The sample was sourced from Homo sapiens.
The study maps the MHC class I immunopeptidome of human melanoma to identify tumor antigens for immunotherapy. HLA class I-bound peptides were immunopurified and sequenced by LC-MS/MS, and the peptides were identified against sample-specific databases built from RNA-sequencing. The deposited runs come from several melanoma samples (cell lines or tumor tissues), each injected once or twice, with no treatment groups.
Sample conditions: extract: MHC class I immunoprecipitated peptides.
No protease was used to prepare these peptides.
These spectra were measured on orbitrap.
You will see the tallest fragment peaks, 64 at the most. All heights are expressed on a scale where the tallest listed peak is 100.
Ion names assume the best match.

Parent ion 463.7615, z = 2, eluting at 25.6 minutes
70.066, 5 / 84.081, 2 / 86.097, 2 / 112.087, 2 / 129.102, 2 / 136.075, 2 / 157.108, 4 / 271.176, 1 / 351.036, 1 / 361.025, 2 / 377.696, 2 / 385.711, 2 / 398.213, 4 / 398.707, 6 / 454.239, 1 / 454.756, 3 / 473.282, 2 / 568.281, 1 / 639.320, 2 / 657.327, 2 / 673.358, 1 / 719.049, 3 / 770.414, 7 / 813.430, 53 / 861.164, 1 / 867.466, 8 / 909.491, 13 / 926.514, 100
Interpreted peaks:
- y5, 473.282
- y7 +AE, 673.358
- y8 +P, 770.414
- y8^2+, 385.711
- b4, 454.239
- b6 +GG, 568.281
- b7 +A, 639.320
- b8^2+ +R, 398.213
- y2-NH3, 271.176
- parent-H2O^2+, 454.756
- parent, 926.514
- imm(P), 70.066
- imm(L/I), 86.097
- imm(R-NH3), 112.087
Potential peptides:
* RPAEGGARL: high, 90%
Modifications: none
Formula: C38H67N15O12
Monoisotopic mass: 925.5094 Da
Precursor error: -1.0 ppm
Intensity explained: 57%
Backbone bonds with an ion: 6 of 8
Organism: Homo sapiens
Residues the ladder does not order: A3-E4